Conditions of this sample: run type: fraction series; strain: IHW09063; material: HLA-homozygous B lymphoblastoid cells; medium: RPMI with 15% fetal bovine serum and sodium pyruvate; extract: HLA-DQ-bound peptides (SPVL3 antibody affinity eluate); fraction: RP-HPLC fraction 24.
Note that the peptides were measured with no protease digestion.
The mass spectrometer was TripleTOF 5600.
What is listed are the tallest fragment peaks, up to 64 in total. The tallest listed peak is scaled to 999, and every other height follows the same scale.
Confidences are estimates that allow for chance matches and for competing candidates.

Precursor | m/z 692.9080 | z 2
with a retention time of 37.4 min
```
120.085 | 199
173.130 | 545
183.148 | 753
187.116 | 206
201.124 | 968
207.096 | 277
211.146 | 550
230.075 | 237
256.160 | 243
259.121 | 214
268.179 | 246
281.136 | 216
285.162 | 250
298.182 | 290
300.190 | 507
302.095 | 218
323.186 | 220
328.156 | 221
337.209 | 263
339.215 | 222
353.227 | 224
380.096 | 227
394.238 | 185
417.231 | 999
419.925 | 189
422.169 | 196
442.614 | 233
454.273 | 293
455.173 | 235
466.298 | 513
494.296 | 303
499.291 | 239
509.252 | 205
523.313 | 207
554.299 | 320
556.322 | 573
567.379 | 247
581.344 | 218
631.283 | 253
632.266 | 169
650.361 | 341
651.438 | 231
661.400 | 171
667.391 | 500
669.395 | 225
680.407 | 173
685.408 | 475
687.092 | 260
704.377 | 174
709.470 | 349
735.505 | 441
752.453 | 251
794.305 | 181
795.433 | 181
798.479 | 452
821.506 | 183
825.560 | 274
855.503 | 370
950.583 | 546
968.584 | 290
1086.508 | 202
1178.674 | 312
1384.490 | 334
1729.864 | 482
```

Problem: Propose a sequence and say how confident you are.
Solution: TVVIASNIGLPIST - secure

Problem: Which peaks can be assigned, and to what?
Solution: 173.130 = a2, 201.124 = b2, 207.096 = y2, 285.162 = int. NIG, 298.182 = int. PIS, 300.190 = b3, 417.231 = y4, 466.298 = b5-H2O, 667.391 = b7-H2O, 685.408 = b7, 798.479 = b8, 855.503 = b9, 950.583 = b10-H2O, 968.584 = b10, 1178.674 = b12